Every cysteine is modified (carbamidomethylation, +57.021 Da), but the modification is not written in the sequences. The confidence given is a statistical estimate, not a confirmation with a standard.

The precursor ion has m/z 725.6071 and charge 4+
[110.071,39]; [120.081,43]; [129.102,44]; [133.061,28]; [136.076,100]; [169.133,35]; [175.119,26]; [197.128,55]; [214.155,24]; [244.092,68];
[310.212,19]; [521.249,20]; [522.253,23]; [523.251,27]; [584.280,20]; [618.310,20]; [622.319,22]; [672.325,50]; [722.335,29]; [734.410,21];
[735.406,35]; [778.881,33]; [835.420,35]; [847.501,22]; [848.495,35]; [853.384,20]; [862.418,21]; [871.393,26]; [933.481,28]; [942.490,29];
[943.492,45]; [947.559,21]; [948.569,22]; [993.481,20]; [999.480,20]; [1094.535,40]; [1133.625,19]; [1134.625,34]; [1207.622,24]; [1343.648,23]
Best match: EHAFVASEYPVILSIEDHCSIAQQR 90%
PTMs: only the fixed ones; Backbone bonds with an ion: 9 of 24; Source protein: 1-phosphatidylinositol 4,5-bisphosphate phosphodiesterase gamma-1 (Plcg1, Q62077); Residues: 399-423; Protein's organism: Mus musculus; Precursor neutral mass: 2898.399 Da
Ions assigned: y1 (175.119); y7 (862.418); y8 (999.480); y12^2+ (722.335); y13^2+ (778.881); y14^2+ (835.420); y16^2+ (933.481); b5 (584.280); b8 (871.393); b12 (1343.648); b8-H2O (853.384); internal PV-CO (169.133); internal PV (197.128); internal PVI (310.212); H immonium (110.071); F immonium (120.081); Y immonium (136.076)

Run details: The specimen is from Mus musculus. Proteolytic enzyme: trypsin. The fragmentation method was HCD, and the measurements were made on Orbitrap Exploris 480.